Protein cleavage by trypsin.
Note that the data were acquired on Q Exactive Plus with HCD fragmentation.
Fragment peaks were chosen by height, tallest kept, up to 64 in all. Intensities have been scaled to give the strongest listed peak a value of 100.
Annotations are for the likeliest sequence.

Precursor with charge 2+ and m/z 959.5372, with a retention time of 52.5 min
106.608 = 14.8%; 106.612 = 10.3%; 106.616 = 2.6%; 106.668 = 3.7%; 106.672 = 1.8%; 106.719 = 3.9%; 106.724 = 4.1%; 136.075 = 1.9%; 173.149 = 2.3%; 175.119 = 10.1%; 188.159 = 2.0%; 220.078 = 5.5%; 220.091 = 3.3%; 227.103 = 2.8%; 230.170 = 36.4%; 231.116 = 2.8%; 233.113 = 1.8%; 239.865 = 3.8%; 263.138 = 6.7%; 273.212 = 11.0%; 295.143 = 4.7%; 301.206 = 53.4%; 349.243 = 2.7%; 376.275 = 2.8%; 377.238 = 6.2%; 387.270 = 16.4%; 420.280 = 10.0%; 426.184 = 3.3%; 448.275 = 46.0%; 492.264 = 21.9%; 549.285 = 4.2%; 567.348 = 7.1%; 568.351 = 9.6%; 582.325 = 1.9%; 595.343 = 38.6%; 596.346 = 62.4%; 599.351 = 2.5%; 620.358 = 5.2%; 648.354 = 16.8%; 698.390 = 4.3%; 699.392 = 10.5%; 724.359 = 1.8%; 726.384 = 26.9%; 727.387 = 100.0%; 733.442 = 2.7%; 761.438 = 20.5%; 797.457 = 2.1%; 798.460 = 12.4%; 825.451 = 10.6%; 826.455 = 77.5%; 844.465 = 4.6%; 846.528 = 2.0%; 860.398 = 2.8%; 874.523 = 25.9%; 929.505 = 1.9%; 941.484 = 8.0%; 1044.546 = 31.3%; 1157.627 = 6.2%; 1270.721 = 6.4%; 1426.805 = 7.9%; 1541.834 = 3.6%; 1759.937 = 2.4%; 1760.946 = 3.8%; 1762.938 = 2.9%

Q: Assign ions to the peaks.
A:
y1 +R	175.119
y3 +IV	387.270
y5 +PD	599.351
y10	1044.546
y11 +I	1157.627
y12 +I	1270.721
y14 +GV	1426.805
y15 +D	1541.834
b1 +[+229.1629]-F	377.238
b2 +D	492.264
b3 +G	549.285
b4 +V	648.354
b5 +I	761.438
b6 +I	874.523
y5-NH3	582.325
a1	349.243
a4	620.358
a5	733.442
a6	846.528
imm Y	136.075
whole tag	230.170

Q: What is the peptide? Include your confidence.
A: [+229.1629]-FDGVIIPGGYAPDIVR
Confidence: 0.99

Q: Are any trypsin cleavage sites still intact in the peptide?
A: No.

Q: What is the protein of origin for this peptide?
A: Protease (DQK91_14170, A0A6P1ZHW7), residues 69 to 84.